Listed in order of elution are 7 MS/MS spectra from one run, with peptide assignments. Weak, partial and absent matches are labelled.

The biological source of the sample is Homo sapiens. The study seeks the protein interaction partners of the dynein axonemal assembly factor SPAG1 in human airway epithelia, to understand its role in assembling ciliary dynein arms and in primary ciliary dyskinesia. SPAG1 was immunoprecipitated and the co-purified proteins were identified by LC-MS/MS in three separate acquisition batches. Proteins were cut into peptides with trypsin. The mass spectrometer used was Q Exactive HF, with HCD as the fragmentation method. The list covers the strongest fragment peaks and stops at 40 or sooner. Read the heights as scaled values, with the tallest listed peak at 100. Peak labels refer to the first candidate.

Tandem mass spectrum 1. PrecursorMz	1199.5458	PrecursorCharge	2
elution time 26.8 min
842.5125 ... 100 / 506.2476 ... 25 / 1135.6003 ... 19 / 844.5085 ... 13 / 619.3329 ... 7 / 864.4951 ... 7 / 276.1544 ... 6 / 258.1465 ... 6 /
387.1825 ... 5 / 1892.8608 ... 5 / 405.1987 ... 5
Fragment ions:
* 276.15 = y(2) +EK
* 405.20 = y(3) +E
* 506.25 = y(4) +T
* 619.33 = y(5) +I
* 258.15 = y(2)-H2O
* 387.18 = y(3)-H2O
Rank 1: SATC[+57.0215]SNEEKDNLNESVITEEK picked at isotope +1, 0.60

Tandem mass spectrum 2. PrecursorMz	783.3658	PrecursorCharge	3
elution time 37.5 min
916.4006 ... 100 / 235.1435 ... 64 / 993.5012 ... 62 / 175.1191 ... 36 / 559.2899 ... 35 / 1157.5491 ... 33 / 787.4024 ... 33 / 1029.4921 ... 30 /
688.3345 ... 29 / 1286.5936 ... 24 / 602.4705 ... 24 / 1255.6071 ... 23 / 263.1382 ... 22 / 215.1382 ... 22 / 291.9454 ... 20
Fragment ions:
* 175.12 = y(1) +R
* 559.29 = y(4) +QQQ
* 688.33 = y(5) +E
* 787.40 = y(6) +V
* 916.40 = b(8)
* 1029.49 = b(9) +L
* 1157.55 = b(10) +Q
* 1286.59 = b(11) +E
* 1255.61 = y(10)-CH4SO
Rank 1: [+42.0106]-RLDGESSELQEQM[+15.9949]VEQQQR, 0.30

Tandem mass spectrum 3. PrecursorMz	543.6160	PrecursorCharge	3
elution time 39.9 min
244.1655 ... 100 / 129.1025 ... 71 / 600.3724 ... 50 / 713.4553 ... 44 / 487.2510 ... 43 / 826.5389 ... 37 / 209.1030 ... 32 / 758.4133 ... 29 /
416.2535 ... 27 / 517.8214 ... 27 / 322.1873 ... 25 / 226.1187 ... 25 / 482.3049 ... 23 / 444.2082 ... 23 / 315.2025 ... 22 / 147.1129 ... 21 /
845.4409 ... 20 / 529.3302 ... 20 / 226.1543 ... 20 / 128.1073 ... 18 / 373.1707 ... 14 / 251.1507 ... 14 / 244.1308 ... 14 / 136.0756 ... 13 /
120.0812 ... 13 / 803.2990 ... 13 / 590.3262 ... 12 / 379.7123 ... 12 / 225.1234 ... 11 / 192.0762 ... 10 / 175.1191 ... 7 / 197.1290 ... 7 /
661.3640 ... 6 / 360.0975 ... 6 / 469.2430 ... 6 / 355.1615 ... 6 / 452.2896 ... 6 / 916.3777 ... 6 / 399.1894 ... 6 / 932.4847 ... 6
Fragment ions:
* 147.11 = y(1) +K
* 244.17 = y(2) +P
* 315.20 = y(3) +A
* 416.25 = y(4) +T
* 529.33 = y(5) +I
* 600.37 = y(6) +A
* 713.46 = y(7) +L
* 826.54 = y(8) +L
* 482.30 = y(9) 2+ +H
* 517.82 = y(10) 2+ +A
* 244.13 = b(2) +DK
* 373.17 = b(3) +E
* 444.21 = b(4) +A
* 803.30 = b(7) +C[+47.9847]AH
* 916.38 = b(8) +L
* 129.10 = y(1)-H2O
* 226.15 = y(2)-H2O
* 226.12 = b(2)-H2O
* 355.16 = b(3)-H2O
* 209.10 = int(AH)
* 251.15 = int(HL)
* 322.19 = int(AHL)
* 360.10 = int(C[+47.9847]AH)
Rank 1: DKEAC[+47.9847]AHLLAITAPK, 0.90
PTMs: trioxidation on C5
Chemical formula: C69H117N19O24S
Source protein: Sperm-associated antigen 1 (SPAG1, Q07617)
Stretches of unproven order: D1-K2

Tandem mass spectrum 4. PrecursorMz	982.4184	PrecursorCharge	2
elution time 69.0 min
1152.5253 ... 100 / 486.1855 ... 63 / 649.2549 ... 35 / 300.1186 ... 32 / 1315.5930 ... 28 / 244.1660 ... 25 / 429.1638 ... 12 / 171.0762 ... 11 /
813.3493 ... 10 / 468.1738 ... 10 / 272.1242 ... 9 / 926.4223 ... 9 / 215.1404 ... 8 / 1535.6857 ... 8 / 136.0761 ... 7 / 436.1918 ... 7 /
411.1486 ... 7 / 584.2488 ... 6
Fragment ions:
* 436.19 = y(3) +C[+57.0215]EK
* 813.35 = y(6) +TEF
* 926.42 = y(7) +L
* 1152.53 = y(9) +PE
* 1315.59 = y(10) +Y
* 1535.69 = y(12) +GY
* 171.08 = b(2) +[+26.0157]-SG
* 300.12 = b(3) +E
* 429.16 = b(4) +E
* 486.19 = b(5) +G
* 649.25 = b(6) +Y
* 411.15 = b(4)-H2O
* 468.17 = b(5)-H2O
* 272.12 = a(3)
* 215.14 = int(LT)
* 136.08 = imm Y
Rank 1: [+26.0157]-SGEEGYYPELTEFC[+57.0215]EK, 0.90
PTMs: an acetaldehyde adduct on the N-terminus and carbamidomethylation on C14
Source protein: Sperm-associated antigen 1 (SPAG1, Q07617)
Stretches of unproven order: S1-G2, P8-E9, T11-F13, C14-K16

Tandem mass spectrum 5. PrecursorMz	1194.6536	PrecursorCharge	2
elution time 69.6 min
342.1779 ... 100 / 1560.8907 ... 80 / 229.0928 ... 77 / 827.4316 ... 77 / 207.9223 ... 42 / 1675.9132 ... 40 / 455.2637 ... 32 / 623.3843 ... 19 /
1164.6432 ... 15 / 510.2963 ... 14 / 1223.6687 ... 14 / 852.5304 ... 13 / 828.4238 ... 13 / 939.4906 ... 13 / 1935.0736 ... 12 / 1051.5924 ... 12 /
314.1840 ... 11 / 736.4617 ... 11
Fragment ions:
* 510.30 = y(4)
* 623.38 = y(5) +L
* 736.46 = y(6) +L
* 1164.64 = y(9) +YQH
* 1560.89 = y(13)
* 1675.91 = y(14) +D
* 229.09 = b(2) +NN
* 342.18 = b(3) +L
* 455.26 = b(4) +I
* 827.43 = b(7) +EKD
* 1223.67 = b(11)
* 314.18 = a(3)
Rank 1: NNLIEKDPSLVYQHLLYLSK picked at isotope +1, 0.90
PTMs: none
Chemical formula: C110H175N27O32
Source protein: Sperm-associated antigen 1 (SPAG1, Q07617)
Stretches of unproven order: E5-K6, P8-V11, Y12-H14, Y17-K20

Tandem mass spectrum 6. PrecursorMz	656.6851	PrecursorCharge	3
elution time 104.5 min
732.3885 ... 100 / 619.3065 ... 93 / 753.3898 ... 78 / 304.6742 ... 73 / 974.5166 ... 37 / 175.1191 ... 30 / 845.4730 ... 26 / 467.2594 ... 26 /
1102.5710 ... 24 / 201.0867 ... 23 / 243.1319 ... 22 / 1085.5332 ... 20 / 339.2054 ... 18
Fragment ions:
* 175.12 = y(1) +R
* 619.31 = y(5)
* 732.39 = y(6) +I
* 845.47 = y(7) +L
* 974.52 = y(8) +E
* 1102.57 = y(9) +Q
* 339.21 = b(3) +[+26.0157]-LAQ
* 467.26 = b(4) +Q
* 753.39 = b(7) +SQA
* 243.13 = int(EL)
Rank 1: [+26.0157]-LAQQSQALQELISELDR, 0.85
PTMs: an acetaldehyde adduct on the N-terminus
Source protein: E3 ubiquitin-protein ligase TRIM21 (TRIM21, P19474)
Stretches of unproven order: L1-Q3, S5-A7, S13-D16

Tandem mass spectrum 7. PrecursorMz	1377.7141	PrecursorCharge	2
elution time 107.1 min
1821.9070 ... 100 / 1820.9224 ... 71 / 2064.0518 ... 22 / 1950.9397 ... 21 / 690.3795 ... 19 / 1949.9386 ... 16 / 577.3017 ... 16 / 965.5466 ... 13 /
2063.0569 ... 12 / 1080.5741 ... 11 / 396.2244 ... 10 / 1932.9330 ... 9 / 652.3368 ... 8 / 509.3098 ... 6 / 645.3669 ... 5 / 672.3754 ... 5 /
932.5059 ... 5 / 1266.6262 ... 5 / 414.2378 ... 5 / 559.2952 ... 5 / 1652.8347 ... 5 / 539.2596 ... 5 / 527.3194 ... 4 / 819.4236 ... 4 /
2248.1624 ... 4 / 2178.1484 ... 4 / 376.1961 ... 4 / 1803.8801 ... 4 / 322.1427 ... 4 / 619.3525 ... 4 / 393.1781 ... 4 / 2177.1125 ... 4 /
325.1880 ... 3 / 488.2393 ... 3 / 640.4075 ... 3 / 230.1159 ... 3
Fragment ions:
* 376.20 = y(3) +SNR
* 539.26 = y(4) +Y
* 652.34 = y(5) +L
* 965.55 = y(8) +LSI
* 1080.57 = y(9) +D
* 1266.63 = y(11) +AD
* 1652.83 = y(15)
* 1820.92 = y(17) +PA
* 1949.94 = y(18) +E
* 2063.06 = y(19) +L
* 322.14 = b(3) +YSA
* 393.18 = b(4) +A
* 577.30 = b(6) +IA
* 690.38 = b(7) +L
* 932.51 = b(9) +LE
* 1803.88 = y(17)-NH3
* 1932.93 = y(18)-NH3
* 559.30 = b(6)-H2O
* 672.38 = b(7)-H2O
* 230.12 = int(SAA)
* 1950.94 = y(18) 13C
* 2064.05 = y(19) 13C
Rank 1: YSAAIALLEPAGSEIADDLSILYSNR picked at isotope +2, 0.99
PTMs: none
Chemical formula: C122H194N30O42
Source protein: Sperm-associated antigen 1 (SPAG1, Q07617)
Stretches of unproven order: Y1-A3, I5-A6, P10-A11, G12-I15, A16-D17, L19-I21, S24-R26